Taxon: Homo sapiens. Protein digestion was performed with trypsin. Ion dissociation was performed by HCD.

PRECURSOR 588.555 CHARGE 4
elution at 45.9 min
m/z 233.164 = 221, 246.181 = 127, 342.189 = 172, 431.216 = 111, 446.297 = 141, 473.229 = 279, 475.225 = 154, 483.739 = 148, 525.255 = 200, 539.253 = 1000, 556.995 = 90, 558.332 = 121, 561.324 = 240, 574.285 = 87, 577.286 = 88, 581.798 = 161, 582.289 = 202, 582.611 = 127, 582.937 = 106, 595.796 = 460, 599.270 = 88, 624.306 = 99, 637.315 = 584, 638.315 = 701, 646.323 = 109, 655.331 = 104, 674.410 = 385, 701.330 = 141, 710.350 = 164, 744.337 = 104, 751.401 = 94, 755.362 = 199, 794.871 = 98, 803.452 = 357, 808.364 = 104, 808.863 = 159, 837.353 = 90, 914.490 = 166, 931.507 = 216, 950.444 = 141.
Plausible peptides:
- RGAGMPGQHGQITQQELDTVVK at M+1	90%
Modified residues: none
Chemical formula: C98H164N32O33S
Calculated mass: 2349.1859 Da
Matched intensity: 58%
Backbone bonds with an ion: 13 of 21
Source protein: Protein ERGIC-53 (LMAN1, P49257)
Protein positions: 373-394
Species: Homo sapiens
Observed mass: 2350.191 Da (M+1 peak)
Stretches of unproven order: R1-G4, P6-Q8, H9-G10, T19-V20, V21-K22
Matched peaks: 246.181: y2, 342.189: b4, 431.216: b13³⁺, 446.297: y4, 473.229: b5, 475.225: b10²⁺, 539.253: b11²⁺, 561.324: y5, 595.796: b12²⁺, 637.315: b13-H2O²⁺, 646.323: b13²⁺, 674.410: y6, 710.350: b14²⁺, 755.362: b8, 803.452: y7, 914.490: y8-NH3, 931.507: y8